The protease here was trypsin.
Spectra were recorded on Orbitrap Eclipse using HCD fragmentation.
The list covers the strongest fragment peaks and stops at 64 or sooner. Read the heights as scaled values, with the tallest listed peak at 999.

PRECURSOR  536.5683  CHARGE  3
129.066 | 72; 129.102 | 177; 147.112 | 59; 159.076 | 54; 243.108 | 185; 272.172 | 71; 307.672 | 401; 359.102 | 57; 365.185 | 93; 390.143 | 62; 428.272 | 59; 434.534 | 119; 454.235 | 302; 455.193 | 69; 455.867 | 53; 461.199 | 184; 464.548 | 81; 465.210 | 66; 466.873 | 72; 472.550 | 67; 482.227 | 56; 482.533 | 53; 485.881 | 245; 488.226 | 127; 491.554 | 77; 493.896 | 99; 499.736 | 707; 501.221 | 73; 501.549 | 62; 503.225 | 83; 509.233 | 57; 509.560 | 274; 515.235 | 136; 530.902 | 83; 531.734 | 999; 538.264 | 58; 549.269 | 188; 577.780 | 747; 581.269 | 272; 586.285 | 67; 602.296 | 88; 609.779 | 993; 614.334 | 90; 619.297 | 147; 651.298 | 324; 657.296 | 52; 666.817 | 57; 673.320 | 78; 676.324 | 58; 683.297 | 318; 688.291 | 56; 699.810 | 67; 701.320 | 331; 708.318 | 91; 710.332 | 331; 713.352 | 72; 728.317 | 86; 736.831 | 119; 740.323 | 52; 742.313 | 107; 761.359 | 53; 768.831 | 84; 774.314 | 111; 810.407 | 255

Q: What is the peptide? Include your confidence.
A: AGNM(+15.99)GVGM(+15.99)EDGERPR (secure)

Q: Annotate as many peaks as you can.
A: 272.17 is y2; 428.27 is y3; 614.33 is y5; 307.67 is y5^2+; 365.19 is y6^2+; 503.23 is y8^2+; 531.73 is y9^2+; 581.27 is y10^2+; 609.78 is y11^2+; 683.30 is y12^2+; 455.87 is y12^3+; 740.32 is y13^2+; 768.83 is y14^2+; 129.07 is b2; 243.11 is b3; 390.14 is b4; 499.74 is y9-64^2+; 549.27 is y10-64^2+; 577.78 is y11-64^2+; 651.30 is y12-64^2+; 708.32 is y13-64^2+; 736.83 is y14-64^2+; 515.24 is prec-64^3+